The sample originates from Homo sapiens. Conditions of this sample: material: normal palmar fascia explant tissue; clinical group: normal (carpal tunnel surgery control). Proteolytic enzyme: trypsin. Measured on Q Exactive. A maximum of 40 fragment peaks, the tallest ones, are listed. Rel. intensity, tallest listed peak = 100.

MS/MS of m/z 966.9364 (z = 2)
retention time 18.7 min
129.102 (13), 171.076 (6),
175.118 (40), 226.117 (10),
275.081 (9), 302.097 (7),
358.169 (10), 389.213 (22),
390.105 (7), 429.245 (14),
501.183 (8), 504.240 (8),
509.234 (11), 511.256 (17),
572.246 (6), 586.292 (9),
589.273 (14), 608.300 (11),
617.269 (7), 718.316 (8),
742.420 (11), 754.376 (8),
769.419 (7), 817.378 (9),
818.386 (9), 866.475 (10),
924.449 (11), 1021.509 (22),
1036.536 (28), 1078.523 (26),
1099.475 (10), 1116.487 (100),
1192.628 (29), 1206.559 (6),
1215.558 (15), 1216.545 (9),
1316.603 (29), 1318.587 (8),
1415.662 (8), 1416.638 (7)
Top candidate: KDNC(cam)VTVPNSGQEDVDR
Probability: 99%
Other possibilities: none found
Mods: carbamidomethylation on C4
Monoisotopic mass: 1931.8643 Da
Cleavages seen: 8 of 16
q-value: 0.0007
Measured neutral mass: 1931.858 Da
Labelled peaks: 175.118 (y1); 389.213 (y3); 504.240 (y4); 1116.487 (y10); 1215.558 (y11); 1316.603 (y12); 1415.662 (y13); 358.169 (b3); 617.269 (b5); 718.316 (b6); 817.378 (b7); 226.117 (b2-H2O); 589.273 (a5); 275.081 (int NC(cam)); 390.105 (int DNC(cam))